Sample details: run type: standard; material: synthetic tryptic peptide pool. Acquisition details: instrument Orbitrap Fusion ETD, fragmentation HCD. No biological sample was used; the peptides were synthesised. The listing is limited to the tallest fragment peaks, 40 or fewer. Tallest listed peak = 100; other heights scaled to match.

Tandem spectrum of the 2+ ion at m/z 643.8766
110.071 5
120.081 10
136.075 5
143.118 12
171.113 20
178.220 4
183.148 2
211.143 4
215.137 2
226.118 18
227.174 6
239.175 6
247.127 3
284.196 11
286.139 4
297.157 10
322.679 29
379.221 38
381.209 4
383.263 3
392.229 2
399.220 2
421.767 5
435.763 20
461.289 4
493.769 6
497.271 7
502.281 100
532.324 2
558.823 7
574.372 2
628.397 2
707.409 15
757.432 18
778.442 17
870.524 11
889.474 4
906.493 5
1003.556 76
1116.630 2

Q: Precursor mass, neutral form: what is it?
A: M = (m/z − 1.00728) × 2 = 1285.739 Da.

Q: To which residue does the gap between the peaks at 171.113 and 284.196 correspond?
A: They sit 113.083 apart, and that matches leucine or isoleucine (L/I) (residue mass 113.084).

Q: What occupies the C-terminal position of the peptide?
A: D = aspartate.

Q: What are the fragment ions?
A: imm. H at 110.071, a2 at 143.118, b2 at 171.113, internal-IP-CO at 183.148, internal-IP at 211.143, internal-PQ at 226.118, internal-II at 227.174, y2 at 247.127, b3 at 284.196, internal-PQA at 297.157, internal-PLHL at 461.289, y9-NH3^2+ at 493.769, y4 at 497.271, y9^2+ at 502.281, y10^2+ at 558.823, internal-PLHLL at 574.372, y6 at 707.409, y7 at 778.442, y8-NH3 at 889.474, y8 at 906.493, y9 at 1003.556, y10 at 1116.630

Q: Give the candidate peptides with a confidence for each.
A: GIIPQAPLHLLD
Chance of being right: 99%

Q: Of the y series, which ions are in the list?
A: y2, y4, y6, y7, y8, y9 and y10.

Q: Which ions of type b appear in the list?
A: b2 and b3.

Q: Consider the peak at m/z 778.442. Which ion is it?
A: m/z 778.442 is assigned as y7, that is, the last 7 residues (APLHLLD), charge 1+.